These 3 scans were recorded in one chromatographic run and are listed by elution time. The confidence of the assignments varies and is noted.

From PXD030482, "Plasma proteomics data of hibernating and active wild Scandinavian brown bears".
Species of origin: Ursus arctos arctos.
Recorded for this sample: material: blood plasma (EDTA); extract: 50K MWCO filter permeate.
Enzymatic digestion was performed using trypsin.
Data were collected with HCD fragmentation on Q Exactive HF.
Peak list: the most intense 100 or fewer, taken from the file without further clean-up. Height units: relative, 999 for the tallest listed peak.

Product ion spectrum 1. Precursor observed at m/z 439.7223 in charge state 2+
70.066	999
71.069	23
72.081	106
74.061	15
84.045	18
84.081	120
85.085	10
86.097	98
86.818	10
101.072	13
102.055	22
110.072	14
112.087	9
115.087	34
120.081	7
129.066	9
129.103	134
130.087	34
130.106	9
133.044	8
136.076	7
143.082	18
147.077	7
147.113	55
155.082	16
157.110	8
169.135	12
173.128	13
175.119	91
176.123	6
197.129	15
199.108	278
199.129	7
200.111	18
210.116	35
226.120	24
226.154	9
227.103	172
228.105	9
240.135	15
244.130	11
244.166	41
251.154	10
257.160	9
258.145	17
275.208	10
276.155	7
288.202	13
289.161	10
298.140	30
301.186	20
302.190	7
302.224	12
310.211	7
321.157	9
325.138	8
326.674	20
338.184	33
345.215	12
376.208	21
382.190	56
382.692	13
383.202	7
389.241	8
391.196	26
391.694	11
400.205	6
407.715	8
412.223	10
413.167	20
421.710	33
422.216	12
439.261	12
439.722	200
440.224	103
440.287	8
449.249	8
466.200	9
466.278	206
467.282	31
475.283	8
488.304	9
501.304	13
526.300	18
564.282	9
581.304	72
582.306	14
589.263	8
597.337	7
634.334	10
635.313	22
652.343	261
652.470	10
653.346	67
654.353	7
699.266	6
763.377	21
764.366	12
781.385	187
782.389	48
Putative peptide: unassigned
Neutral mass: 877.430 Da

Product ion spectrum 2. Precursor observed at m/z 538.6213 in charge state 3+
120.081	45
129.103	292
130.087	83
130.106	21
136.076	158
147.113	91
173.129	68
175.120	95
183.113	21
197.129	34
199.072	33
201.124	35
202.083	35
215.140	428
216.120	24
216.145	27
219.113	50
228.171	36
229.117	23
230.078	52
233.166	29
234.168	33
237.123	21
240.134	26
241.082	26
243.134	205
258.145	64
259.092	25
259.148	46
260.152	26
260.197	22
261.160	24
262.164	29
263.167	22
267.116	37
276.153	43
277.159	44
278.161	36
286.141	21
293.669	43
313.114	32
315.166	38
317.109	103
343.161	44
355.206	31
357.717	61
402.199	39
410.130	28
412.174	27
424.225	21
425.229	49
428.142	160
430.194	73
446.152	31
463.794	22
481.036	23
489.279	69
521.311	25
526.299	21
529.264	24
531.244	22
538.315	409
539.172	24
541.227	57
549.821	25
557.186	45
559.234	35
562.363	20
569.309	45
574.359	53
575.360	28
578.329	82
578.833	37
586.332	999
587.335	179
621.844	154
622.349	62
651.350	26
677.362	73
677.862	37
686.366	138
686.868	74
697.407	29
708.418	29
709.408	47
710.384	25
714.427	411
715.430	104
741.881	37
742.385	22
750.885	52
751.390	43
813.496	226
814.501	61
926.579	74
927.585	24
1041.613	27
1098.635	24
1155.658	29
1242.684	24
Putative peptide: IEELQRAQEQLEK (probable, 85%) or something unlisted (unlikely, 15%)
Error: +0.0 ppm
Bonds covered: 5 of 12
Neutral mass: 1612.842 Da
Fragment assignments: 129.103 [y1-H2O], 130.087 [y1-NH3], 130.106 [y1-H2O+i], 147.113 [y1], 215.140 [a2], 216.145 [a2+i], 243.134 [b2], 258.145 [y2-H2O], 276.153 [y2], 621.844 [y10²⁺], 622.349 [y10²⁺+i], 677.362 [y11-H2O²⁺], 677.862 [y11-H2O²⁺+i], 686.366 [y11²⁺], 686.868 [y11²⁺+i], 741.881 [y12-H2O²⁺], 742.385 [y12-H2O²⁺+i], 750.885 [y12²⁺], 751.390 [y12²⁺+i], 1242.684 [y10]

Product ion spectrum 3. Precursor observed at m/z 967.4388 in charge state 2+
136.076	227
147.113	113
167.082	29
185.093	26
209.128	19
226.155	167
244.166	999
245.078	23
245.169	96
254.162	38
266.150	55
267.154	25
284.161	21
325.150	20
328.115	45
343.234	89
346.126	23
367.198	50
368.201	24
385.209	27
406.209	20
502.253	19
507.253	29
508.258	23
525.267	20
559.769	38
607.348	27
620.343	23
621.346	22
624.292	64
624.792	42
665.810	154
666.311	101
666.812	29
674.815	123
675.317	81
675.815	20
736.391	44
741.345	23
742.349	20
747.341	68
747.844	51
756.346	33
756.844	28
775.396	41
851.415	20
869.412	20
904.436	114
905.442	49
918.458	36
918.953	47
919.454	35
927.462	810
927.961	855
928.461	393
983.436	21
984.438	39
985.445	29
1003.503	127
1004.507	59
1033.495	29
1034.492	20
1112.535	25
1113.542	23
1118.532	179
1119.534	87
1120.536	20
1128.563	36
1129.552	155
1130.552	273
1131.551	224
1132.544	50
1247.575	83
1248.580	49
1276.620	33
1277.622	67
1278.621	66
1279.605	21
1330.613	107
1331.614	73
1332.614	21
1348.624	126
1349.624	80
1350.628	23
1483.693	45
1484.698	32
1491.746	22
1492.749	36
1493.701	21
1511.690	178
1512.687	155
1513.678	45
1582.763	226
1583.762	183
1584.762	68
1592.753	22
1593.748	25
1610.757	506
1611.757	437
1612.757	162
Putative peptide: no peptide assigned
Neutral mass: 1932.863 Da